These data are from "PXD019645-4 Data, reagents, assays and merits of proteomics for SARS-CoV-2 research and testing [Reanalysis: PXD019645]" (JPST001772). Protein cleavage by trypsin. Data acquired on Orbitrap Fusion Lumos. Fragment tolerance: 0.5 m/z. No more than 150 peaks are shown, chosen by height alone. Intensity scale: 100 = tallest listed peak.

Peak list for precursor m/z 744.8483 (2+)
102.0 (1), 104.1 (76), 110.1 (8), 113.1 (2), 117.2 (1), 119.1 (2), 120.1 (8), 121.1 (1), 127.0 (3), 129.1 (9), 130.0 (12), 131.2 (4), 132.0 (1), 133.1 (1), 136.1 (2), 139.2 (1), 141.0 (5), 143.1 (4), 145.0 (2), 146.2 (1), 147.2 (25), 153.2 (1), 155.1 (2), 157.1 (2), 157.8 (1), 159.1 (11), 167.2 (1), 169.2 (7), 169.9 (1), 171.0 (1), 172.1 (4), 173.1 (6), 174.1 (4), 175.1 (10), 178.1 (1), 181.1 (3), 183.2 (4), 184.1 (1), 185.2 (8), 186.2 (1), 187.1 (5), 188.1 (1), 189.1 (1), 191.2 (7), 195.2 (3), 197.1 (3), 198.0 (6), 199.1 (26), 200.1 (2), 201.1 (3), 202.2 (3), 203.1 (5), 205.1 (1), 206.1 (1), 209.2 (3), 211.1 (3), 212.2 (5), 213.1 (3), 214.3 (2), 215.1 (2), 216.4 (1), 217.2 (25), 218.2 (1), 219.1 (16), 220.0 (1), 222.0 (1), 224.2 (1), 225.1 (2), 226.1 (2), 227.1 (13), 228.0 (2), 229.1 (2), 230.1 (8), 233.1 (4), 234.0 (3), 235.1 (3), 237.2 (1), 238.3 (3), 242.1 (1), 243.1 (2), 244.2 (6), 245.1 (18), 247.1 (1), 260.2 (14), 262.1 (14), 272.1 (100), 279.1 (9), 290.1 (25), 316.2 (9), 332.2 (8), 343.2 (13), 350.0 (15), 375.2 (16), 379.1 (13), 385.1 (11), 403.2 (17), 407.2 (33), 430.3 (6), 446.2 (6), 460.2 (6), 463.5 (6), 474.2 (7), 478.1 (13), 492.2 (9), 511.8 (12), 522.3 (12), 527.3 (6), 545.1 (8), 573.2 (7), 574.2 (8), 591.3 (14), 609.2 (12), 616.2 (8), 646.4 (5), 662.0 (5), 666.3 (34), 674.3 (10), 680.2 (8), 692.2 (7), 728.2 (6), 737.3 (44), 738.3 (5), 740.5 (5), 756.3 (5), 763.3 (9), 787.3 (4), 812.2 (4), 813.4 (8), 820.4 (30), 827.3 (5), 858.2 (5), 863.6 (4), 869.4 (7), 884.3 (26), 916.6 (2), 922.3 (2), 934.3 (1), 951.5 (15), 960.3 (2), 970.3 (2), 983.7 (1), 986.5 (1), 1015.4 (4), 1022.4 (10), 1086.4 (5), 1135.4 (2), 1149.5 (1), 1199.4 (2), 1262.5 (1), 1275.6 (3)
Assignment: ASMIAMM[+15.9949]AGSDFIK (confidence 0.95)
PTMs: oxidation on M7; Formula: C63H105N15O20S3; Theoretical neutral mass: 1487.6822 Da; Precursor mass error: -0.1 ppm; Intensity explained: 47%; Cleavages seen: 12 of 13; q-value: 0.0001; Precursor neutral mass: 1487.682 Da; Order not shown by the fragments: A1-S2
Fragment matches: 104.1: M immonium, 120.1: F immonium, 129.1: y1-H2O, 130.0: y1-NH3, 141.0: b2-H2O, 147.2: y1, 159.1: b2, 260.2: y2, 262.1: a3, 272.1: b3-H2O, 290.1: b3, 375.2: a4, 385.1: b4-H2O, 403.2: b4, 407.2: y3, 446.2: a5, 474.2: b5, 522.3: y4, 591.3: y5-H2O or y11-H2O^2, 609.2: y5, 666.3: y6, 737.3: y7, 738.3: y7 isotope, 884.3: y8, 1015.4: y9, 1086.4: y10